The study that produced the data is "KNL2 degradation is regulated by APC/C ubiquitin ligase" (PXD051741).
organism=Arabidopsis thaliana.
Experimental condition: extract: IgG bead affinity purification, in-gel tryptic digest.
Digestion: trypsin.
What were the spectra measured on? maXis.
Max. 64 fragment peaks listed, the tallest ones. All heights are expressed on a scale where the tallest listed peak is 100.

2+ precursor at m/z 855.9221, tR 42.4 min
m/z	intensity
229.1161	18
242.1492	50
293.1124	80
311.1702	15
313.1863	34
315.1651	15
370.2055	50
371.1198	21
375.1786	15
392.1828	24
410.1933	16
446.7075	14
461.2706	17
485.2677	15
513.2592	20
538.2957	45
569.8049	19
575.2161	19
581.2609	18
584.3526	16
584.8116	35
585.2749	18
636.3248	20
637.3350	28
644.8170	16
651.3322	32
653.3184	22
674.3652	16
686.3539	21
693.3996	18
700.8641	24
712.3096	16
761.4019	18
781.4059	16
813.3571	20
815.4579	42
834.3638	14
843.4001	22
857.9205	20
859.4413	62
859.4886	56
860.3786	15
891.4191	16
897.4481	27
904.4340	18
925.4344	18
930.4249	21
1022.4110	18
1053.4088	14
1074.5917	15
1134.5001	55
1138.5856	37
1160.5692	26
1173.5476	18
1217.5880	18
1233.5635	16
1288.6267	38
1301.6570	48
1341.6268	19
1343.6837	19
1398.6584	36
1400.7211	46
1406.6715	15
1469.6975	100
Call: IQAGPADKPM(ox)IYVEY
Chance of being right: 0.99
Modifications: oxidation on M10
Calculated mass: 1709.8335 Da
Precursor neutral mass: 1709.830 Da
Peptide ends: one end was not made by the enzyme
Peak labels: 410.1933 -> y3 | 930.4249 -> y7 | 1173.5476 -> y9 | 1341.6268 -> y11 | 1398.6584 -> y12 | 1469.6975 -> y13 | 242.1492 -> b2 | 313.1863 -> b3 | 370.2055 -> b4 | 538.2957 -> b6 | 653.3184 -> b7 | 781.4059 -> b8 | 513.2592 -> b10++ | 1138.5856 -> b11 | 569.8049 -> b11++ | 1301.6570 -> b12 | 651.3322 -> b12++ | 1400.7211 -> b13 | 700.8641 -> b13++ | 293.1124 -> y2-H2O | 392.1828 -> y3-H2O | 1074.5917 -> b11-CH4SO | 229.1161 -> VE internal | 315.1651 -> ADK internal